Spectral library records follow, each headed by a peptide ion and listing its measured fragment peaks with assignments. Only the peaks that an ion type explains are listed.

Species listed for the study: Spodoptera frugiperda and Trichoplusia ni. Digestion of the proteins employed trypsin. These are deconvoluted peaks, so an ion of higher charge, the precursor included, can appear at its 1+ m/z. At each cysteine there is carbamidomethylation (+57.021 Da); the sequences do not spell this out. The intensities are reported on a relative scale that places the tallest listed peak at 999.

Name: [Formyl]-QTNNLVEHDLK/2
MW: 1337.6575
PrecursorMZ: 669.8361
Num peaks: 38
110.07 351 Imm-H
129.07 141 a(1)
129.10 697 y(1)-H2O
130.09 362 y(1)-NH3
147.11 839 y(1)
157.06 222 b(1)
216.10 138 internal-TN
229.09 100 internal-NN
230.11 116 a(2)
240.10 260 b(2)-H2O
241.08 82 b(2)-NH3
242.19 146 y(2)-H2O
253.09 340 internal-HD
258.11 202 b(2)
260.20 999 y(2)
267.11 107 internal-EH
354.14 127 b(3)-H2O
364.13 152 internal-EHD-H2O
366.18 179 internal-VEH
375.22 239 y(3)
382.14 245 internal-EHD
468.18 100 b(4)-H2O
469.17 217 b(4)-NH3
481.20 225 internal-VEHD
486.19 314 b(4)
495.22 94 internal-EHDL
512.28 369 y(4)
582.26 86 b(5)-NH3
599.28 252 b(5)
623.31 141 y(5)-H2O
641.33 348 y(5)
740.39 430 y(6)
853.48 186 y(7)
967.52 145 y(8)
1061.46 73 b(9)-H2O
1064.54 70 y(9)-NH3
1079.47 82 b(9)
1081.56 88 y(9)
Reliability: 0.90

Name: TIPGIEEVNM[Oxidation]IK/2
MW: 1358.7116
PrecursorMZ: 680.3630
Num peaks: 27
129.10 485 y(1)-H2O
130.09 236 y(1)-NH3
147.11 409 y(1)
187.14 999 a(2)
215.14 203 b(2)
260.20 70 y(2)
268.17 284 internal-IPG
361.15 110 internal-VNM[Oxidation]
397.21 186 internal-PGIE
407.23 86 y(3)
457.28 90 y(4)-CH4SO
474.24 102 internal-VNM[Oxidation]I
521.27 356 y(4)
526.25 137 internal-PGIEE
556.35 70 y(5)-CH4SO
620.35 129 y(5)
625.32 76 internal-PGIEEV
749.39 204 y(6)
814.43 307 y(7)-CH4SO
860.42 76 y(7)-H2O
878.43 351 y(7)
927.52 95 y(8)-CH4SO
984.53 307 y(9)-CH4SO
991.51 112 y(8)
1048.53 307 y(9)
1081.59 547 y(10)-CH4SO
1145.59 649 y(10)
Reliability: 0.99

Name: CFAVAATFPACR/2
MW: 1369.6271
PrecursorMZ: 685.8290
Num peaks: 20
120.08 532 Imm-F
133.04 143 a(1)
143.12 61 internal-AV-CO
171.11 55 internal-AV
175.12 294 y(1)
219.11 50 internal-FA
221.13 59 internal-TF-CO
231.11 57 internal-TF-H2O
249.12 51 internal-TF
280.11 743 a(2)
308.11 503 b(2)
379.14 999 b(3)
486.21 226 y(4)-NH3
503.24 257 y(4)
650.31 128 y(5)
751.35 224 y(6)
822.39 403 y(7)
893.43 704 y(8)
992.50 305 y(9)
1063.53 298 y(10)
Reliability: 0.90

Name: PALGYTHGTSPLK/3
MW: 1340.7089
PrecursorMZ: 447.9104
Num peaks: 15
110.07 999 Imm-H
129.10 780 y(1)-H2O
130.09 585 y(1)-NH3
136.08 378 Imm-Y
141.10 483 a(2)
147.11 754 y(1)
169.10 357 b(2)
260.20 119 y(2)
357.25 135 y(3)
602.35 201 y(6)
739.41 221 y(7)
840.46 71 y(8)
967.47 98 b(10)-H2O
1060.55 146 y(10)
1064.52 69 b(11)-H2O
Reliability: 0.99